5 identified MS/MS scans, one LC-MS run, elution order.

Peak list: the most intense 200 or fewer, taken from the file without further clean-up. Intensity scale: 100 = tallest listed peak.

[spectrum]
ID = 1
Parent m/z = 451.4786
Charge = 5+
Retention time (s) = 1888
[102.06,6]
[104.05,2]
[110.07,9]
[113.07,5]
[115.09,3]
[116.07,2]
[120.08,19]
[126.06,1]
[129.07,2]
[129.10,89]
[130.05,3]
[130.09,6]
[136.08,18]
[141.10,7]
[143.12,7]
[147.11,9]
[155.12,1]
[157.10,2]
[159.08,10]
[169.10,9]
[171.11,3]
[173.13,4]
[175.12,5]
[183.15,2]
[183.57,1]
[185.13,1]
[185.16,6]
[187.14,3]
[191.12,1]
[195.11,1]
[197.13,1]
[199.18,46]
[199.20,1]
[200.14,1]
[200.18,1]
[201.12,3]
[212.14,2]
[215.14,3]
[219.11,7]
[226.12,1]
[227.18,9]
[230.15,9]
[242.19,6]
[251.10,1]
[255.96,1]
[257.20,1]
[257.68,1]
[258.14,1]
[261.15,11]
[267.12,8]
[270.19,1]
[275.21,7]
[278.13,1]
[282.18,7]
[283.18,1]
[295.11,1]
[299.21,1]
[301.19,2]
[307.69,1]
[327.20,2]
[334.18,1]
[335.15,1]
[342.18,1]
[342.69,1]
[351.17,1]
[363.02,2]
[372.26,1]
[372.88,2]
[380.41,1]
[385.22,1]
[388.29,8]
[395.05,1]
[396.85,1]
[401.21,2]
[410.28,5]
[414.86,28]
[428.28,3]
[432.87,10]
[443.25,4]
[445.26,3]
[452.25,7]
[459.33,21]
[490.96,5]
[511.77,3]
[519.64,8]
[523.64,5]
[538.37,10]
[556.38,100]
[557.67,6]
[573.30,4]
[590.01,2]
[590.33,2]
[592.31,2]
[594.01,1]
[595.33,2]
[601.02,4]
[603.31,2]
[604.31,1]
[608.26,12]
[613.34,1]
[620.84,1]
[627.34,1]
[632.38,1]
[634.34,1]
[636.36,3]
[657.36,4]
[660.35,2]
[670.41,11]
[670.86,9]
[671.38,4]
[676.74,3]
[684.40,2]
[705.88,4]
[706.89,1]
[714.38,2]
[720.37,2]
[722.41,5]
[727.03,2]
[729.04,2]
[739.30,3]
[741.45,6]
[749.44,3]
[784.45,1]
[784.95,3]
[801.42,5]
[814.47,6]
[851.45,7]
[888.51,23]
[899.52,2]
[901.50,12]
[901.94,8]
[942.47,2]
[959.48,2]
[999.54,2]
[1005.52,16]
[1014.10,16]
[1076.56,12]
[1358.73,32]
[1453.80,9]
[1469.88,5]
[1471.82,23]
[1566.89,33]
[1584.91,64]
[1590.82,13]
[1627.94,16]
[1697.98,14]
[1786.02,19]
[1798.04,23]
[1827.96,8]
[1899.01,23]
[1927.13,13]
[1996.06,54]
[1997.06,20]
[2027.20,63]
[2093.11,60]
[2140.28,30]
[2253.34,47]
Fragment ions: immonium E at 102.06, y1-H2O at 129.10, y1-NH3 at 130.09, y1 at 147.11, a2 at 199.18, a2 iso1 at 200.18, b2 at 227.18, y2-H2O at 257.20, int(AVS) at 258.14, y2 at 275.21, int(LPA) at 282.18, int(LPA) iso1 at 283.18, int(KAV) at 299.21, int(TKA) at 301.19, y3 at 388.29, int(PALK) at 410.28, y8^2 at 428.28, y4 at 459.33, y5 at 556.38, b15^2 at 749.44, b16-NH3^2 at 784.45, y16^2 at 814.47, y18^2 at 899.52, y20^2 at 1014.10, y14 at 1469.88, b16-H2O at 1566.89, b16 at 1584.91, y16 at 1627.94, b17 at 1697.98, y18 at 1798.04, y20 at 2027.20, y21 at 2140.28
Peptide matches:
1. LITKAVSASKERGGVSLPALKK: 0.99
Calculated monoisotopic mass: 2252.3580 Da
Explained intensity: 43%
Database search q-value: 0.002

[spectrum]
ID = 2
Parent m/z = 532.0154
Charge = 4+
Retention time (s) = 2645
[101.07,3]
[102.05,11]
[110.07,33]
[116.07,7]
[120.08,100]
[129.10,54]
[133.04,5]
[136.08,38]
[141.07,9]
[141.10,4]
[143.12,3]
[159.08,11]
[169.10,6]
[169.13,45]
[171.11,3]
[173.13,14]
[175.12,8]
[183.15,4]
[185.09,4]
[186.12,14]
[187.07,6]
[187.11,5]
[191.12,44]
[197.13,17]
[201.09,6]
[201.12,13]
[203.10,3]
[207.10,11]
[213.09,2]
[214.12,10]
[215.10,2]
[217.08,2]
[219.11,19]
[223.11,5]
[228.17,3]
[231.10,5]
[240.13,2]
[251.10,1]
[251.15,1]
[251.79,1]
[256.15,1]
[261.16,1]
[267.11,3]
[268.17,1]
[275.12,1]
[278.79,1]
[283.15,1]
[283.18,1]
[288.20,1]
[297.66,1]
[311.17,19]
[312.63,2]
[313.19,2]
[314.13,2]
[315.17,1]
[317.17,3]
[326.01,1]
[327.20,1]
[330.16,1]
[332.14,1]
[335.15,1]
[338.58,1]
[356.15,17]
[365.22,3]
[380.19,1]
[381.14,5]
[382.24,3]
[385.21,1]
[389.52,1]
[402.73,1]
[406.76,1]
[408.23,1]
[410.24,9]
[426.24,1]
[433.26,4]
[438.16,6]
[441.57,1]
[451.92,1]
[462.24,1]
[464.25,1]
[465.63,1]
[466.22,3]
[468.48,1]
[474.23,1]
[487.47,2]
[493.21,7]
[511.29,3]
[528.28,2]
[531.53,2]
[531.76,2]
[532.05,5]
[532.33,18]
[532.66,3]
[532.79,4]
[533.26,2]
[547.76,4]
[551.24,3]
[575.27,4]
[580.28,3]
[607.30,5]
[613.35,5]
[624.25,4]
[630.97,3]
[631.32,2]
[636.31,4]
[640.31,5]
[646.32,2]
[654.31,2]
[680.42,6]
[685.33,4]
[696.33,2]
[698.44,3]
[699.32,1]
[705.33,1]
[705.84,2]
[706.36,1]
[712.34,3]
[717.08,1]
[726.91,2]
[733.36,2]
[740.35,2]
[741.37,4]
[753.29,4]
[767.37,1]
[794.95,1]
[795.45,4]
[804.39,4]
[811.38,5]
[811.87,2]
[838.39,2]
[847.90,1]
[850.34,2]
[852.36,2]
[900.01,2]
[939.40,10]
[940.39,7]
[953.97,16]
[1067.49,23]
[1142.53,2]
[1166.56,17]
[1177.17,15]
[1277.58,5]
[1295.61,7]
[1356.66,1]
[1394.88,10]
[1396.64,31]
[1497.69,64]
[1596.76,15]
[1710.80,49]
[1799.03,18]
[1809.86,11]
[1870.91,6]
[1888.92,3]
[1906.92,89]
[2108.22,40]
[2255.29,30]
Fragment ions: immonium E at 102.05, immonium H at 110.07, immonium F at 120.08, int(AP-CO) at 141.10, int(AP) at 169.10, int(PV-CO) at 169.13, int(VT-CO) at 173.13, int(TT-H2O) at 185.09, int(VN-CO) at 186.12, int(SV) at 187.11, a2 at 191.12, int(PV) at 197.13, y2-H2O at 201.09, int(VT) at 201.12, int(TT) at 203.10, int(TE-H2O) at 213.09, int(VN) at 214.12, b2 at 219.11, int(VK) at 228.17, int(TE) at 231.10, int(HE) at 267.11, int(APV) at 268.17, int(HH) at 275.12, int(PVN) at 311.17, y5^2 at 312.63, int(VNV) at 313.19, int(TTE-H2O) at 314.13, int(NVT) at 315.17, int(TEV) at 330.16, int(TTE) at 332.14, y3 at 356.15, y10^3 at 389.52, int(PVNV) at 410.24, y12^3 at 466.22, y4 at 493.21, int(PVNVT) at 511.29, y10-NH3^2 at 575.27, y5 at 624.25, b17^3 at 636.31, y13-H2O^2 at 740.35, y6 at 753.29, y7 at 852.36, y8 at 939.40, b17^2 at 953.97, y9 at 1067.49, y10 at 1166.56, y11-H2O at 1277.58, y11 at 1295.61, y12 at 1396.64, y13 at 1497.69, y14 at 1596.76, y15 at 1710.80, y16 at 1809.86, b17-H2O at 1888.92, b17 at 1906.92
Peptide matches:
1. FAPVNVTTEVKSVEMHHEA: 0.99
Calculated monoisotopic mass: 2124.0310 Da
Explained intensity: 62%
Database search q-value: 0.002
Protein match: Elongation factor 1-alpha 1 (Eef1a1, P10126)

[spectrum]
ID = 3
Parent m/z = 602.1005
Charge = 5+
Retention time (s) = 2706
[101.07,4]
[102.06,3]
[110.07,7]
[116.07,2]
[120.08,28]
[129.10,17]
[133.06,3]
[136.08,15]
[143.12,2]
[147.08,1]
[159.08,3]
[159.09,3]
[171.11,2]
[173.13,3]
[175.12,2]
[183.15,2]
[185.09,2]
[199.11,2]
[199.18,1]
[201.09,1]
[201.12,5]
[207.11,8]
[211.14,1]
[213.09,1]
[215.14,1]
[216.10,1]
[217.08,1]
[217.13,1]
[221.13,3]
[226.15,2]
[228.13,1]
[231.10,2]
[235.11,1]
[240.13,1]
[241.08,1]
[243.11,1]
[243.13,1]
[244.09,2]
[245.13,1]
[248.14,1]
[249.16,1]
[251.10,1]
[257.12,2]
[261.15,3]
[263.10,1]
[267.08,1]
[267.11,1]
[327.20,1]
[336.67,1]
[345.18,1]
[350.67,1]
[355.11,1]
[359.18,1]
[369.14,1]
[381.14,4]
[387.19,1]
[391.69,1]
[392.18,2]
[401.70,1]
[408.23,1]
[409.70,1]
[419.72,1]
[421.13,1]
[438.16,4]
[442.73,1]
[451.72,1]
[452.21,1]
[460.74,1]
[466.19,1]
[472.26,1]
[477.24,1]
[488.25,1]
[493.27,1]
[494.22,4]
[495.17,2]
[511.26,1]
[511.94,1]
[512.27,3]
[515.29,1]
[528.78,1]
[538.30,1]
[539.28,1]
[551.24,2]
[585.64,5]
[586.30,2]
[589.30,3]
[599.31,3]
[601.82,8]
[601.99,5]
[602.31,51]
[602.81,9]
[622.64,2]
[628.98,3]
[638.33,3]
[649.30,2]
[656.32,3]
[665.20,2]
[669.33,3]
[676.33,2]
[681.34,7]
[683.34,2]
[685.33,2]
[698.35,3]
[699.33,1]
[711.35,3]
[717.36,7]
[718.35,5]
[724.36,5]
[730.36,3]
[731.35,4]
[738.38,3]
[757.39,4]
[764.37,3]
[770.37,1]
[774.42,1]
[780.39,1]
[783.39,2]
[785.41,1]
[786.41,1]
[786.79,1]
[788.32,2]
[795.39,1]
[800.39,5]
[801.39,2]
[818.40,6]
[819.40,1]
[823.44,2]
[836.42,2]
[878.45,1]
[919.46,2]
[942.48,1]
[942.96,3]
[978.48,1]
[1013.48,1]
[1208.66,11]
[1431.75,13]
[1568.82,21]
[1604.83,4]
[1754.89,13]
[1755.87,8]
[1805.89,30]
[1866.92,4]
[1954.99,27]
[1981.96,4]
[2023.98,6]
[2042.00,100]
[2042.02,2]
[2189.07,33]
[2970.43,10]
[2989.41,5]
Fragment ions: immonium Q at 101.07, immonium E at 102.06, immonium H at 110.07, immonium F at 120.08, immonium Y at 136.08, immonium W at 159.09, a2 at 171.11, b2 at 199.11, b3 at 327.20, b6-NH3^2 at 350.67, b6^2 at 359.18, b7^2 at 409.70, int(PKFD) at 488.25, y13^3 at 585.64, b5 at 589.30, y16^3 at 681.34, b6 at 717.36, y17^3 at 730.36, b7-H2O at 800.39, b7-H2O iso1 at 801.39, b7 at 818.40, b7 iso1 at 819.40, y14^2 at 942.48, y11 at 1431.75, y12 at 1568.82, y13 at 1754.89, y14-NH3 at 1866.92, y15 at 1954.99, y16-H2O at 2023.98, y16 at 2042.02, y17 at 2189.07
Peptide matches:
1. TPKFDQTFSAEWHQWKSTHRRLYG: 0.90
Calculated monoisotopic mass: 3005.4685 Da
Explained intensity: 34%
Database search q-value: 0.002
Protein match: Procathepsin L (Ctsl, P06797)

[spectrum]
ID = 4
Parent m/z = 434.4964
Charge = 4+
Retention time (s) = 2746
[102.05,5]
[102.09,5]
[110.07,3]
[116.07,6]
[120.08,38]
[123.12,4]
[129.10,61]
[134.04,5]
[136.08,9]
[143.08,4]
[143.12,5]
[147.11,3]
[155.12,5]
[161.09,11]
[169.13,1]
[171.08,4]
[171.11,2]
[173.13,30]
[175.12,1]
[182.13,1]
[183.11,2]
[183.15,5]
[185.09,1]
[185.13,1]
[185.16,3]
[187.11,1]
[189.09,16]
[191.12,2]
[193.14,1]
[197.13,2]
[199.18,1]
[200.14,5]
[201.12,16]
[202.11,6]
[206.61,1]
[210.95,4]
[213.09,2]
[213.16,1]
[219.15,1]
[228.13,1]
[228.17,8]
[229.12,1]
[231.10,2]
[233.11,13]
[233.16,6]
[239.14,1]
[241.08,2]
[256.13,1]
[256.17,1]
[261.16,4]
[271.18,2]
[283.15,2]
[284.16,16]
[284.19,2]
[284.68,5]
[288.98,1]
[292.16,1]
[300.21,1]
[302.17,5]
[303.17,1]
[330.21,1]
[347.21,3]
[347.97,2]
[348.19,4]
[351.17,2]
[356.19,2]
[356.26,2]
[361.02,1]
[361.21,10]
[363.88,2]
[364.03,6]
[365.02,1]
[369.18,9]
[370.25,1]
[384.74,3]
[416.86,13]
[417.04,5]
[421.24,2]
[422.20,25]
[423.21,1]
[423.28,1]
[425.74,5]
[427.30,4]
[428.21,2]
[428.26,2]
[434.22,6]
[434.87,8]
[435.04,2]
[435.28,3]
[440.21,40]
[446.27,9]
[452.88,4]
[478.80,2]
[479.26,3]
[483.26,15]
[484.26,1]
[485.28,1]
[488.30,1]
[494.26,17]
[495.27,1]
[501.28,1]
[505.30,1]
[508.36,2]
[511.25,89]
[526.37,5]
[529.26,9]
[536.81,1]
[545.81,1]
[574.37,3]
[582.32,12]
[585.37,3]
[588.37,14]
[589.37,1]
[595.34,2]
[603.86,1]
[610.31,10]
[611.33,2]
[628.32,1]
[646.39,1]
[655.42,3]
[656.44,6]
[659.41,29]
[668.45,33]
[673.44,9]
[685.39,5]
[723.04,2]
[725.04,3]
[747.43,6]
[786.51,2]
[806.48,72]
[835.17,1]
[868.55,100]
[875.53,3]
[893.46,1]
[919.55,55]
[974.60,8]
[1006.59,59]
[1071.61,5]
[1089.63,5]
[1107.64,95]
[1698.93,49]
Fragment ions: a1 at 102.05, immonium F at 120.08, y1 at 134.04, int(AA) at 143.08, int(AV-CO) at 143.12, int(TS-CO) at 161.09, int(TS-H2O) at 171.08, int(AV) at 171.11, int(VT-CO) at 173.13, int(VT-H2O) at 183.11, b3-H2O^2 at 185.09, int(TS) at 189.09, int(KA) at 200.14, int(VT) at 201.12, int(KV) at 228.17, a2 at 231.10, y2 at 233.11, int(LF-CO) at 233.16, b2-H2O at 241.08, b5-H2O^2 at 256.13, int(LF) at 261.16, int(KAA) at 271.18, int(TSL-H2O) at 284.16, int(TSL) at 302.17, int(TSL) iso1 at 303.17, y6^2 at 330.21, int(FAK) at 347.21, int(SLF) at 348.19, b7-H2O^2 at 356.19, int(KVK) at 356.26, y3 at 361.21, b3-H2O at 369.18, int(KAAV) at 370.25, int(AKVK) at 427.30, b4-H2O at 440.21, int(FAKV) at 446.27, b5-H2O at 511.25, b5 at 529.26, y10-NH3^2 at 545.81, y5 at 588.37, y5 iso1 at 589.37, y11-NH3^2 at 595.34, y11^2 at 603.86, b6-H2O at 610.31, y6 at 659.41, y7 at 806.48, y8 at 919.55, y9 at 1006.59, y10-H2O at 1089.63, y10 at 1107.64
Peptide matches:
1. EEKAAVTSLFAKVKVD: 0.99
Calculated monoisotopic mass: 1733.9564 Da
Explained intensity: 57%
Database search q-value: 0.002
Protein match: Hemoglobin fetal subunit beta (P02081)

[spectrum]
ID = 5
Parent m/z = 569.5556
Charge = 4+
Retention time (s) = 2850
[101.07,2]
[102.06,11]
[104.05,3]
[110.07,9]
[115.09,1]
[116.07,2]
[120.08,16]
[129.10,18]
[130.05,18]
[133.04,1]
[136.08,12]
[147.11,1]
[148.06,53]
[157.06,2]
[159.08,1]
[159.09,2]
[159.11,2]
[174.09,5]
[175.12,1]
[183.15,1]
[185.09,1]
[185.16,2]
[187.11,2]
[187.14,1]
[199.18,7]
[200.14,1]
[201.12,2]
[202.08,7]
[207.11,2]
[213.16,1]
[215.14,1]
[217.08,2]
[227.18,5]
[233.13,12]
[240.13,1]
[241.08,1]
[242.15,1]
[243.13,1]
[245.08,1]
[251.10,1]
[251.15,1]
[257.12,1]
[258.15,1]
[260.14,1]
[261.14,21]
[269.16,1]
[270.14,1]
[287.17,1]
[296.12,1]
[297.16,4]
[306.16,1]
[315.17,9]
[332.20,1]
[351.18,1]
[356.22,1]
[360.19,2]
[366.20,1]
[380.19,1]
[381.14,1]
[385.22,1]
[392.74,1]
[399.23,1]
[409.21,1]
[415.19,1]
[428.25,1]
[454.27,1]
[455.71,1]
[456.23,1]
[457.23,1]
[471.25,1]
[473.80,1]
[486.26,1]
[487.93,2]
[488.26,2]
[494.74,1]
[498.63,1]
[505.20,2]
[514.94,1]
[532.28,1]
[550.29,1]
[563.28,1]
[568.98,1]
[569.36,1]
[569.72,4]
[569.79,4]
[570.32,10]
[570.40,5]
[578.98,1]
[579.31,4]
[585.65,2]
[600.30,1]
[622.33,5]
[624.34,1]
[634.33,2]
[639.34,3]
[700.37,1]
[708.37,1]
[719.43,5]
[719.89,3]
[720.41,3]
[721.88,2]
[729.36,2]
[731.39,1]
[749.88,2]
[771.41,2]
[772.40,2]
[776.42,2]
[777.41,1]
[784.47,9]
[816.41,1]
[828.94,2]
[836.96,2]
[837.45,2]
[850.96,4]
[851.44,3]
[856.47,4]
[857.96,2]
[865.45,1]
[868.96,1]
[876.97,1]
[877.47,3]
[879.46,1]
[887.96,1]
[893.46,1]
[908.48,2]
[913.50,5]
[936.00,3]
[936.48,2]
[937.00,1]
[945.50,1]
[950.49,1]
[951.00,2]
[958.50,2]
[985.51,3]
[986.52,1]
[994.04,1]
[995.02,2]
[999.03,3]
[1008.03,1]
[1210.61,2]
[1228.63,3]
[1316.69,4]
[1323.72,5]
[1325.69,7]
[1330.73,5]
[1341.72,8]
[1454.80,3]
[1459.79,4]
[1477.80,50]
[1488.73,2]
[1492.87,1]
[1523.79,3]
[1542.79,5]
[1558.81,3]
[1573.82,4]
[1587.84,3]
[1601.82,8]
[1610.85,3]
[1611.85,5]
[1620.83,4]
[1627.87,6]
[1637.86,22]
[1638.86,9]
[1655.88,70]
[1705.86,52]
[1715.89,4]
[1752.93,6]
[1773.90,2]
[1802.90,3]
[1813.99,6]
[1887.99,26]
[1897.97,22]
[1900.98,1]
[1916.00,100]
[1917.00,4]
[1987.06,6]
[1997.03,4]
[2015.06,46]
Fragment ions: immonium E at 102.06, immonium H at 110.07, y1-H2O at 130.05, immonium Y at 136.08, y1 at 148.06, immonium W at 159.09, a2 at 174.09, int(VL-CO) at 185.16, int(TI-CO) at 187.14, int(II-CO) at 199.18, int(SI) at 201.12, b2 at 202.08, int(VL) at 213.16, int(TI) at 215.14, int(II) at 227.18, y2-H2O at 243.13, y2 at 261.14, a3 at 287.17, b3-H2O at 297.16, b3 at 315.17, int(PYV) at 360.19, b4 at 428.25, y8^2 at 486.26, b13^3 at 514.94, b6 at 600.30, b16^3 at 639.34, b8 at 865.45, b15^2 at 876.97, b16^2 at 958.50, b17-H2O^2 at 999.03, b17^2 at 1008.03, b13 at 1542.79, b14-H2O at 1637.86, b14-H2O iso1 at 1638.86, b14 at 1655.88, b15 at 1752.93, y14-NH3 at 1773.90, a16 at 1887.99, b16-H2O at 1897.97, b16 at 1916.00, b16 iso1 at 1917.00, a17 at 1987.06, b17 at 2015.06
Peptide matches:
1. NSIIGDHKRWPHTIPYVLE: 0.99
Calculated monoisotopic mass: 2274.1909 Da
Explained intensity: 54%
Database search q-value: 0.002
Protein match: Meprin A subunit beta (Mep1b, Q61847)

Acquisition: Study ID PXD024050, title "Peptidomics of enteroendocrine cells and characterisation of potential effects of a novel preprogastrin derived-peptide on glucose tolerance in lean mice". Organism: Mus musculus. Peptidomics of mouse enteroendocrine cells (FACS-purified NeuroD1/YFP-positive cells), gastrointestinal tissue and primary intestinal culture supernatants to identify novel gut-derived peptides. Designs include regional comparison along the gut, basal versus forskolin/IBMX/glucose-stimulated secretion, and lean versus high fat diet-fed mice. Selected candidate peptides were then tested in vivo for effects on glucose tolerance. Digestion protocol: none (no protease). Source instrument: Q Exactive.